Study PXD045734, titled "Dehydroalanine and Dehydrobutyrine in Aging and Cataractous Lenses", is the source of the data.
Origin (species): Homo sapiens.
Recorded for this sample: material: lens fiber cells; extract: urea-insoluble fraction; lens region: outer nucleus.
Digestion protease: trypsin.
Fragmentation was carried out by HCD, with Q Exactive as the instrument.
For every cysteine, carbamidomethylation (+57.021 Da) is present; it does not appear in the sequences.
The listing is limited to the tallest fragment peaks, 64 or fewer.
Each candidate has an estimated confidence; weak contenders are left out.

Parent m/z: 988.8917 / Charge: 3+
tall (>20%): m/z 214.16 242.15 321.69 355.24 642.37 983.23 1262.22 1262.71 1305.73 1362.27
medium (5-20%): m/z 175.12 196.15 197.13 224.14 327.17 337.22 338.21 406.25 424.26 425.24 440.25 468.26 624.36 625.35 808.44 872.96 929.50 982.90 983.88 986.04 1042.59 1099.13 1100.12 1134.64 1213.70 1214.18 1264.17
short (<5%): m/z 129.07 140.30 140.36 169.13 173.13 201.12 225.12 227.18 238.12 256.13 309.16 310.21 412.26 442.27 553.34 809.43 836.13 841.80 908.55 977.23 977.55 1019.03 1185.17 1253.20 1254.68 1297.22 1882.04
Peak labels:
y1	175.12
y5	642.37
y5²⁺	321.69
y15²⁺	808.44
y16²⁺	872.96
y17²⁺	929.50
y18²⁺	986.04
y19²⁺	1042.59
y20²⁺	1099.13
y21²⁺	1134.64
y22²⁺	1185.17
y24²⁺	1262.22
y25²⁺	1305.73
y26²⁺	1362.27
b2	242.15
b3	355.24
b4	442.27
y5-NH3	625.35
y24-H2O²⁺	1253.20
y25-NH3²⁺	1297.22
b2-H2O	224.14
b2-NH3	225.12
b3-H2O	337.22
b3-NH3	338.21
b4-H2O	424.26
b4-NH3	425.24
a2	214.16
parent-H2O³⁺	982.90
parent-NH3³⁺	983.23
internal-PV-CO	169.13
internal-LS-CO	173.13
internal-PV	197.13
internal-LS	201.12
internal-LL	227.18
internal-PGT-H2O	238.12
internal-PGT	256.13
internal-PGTA	327.17
internal-PGTAL	440.25
internal-DPVR	468.26
internal-PGTALI	553.34
y24²⁺ iso1	1262.71
Proposed peptide: QLLSPGTALILLEAQAASGFLLDPVRN[Deamidated]R, 85%
Formula: C133H222N36O40 | Precursor error: +3.0 ppm | Protein's organism: Homo sapiens | Measured neutral mass: 2963.653 Da | Residues whose order the peaks leave open: Q1-L2, P5-G6, A14-D23, P24-N27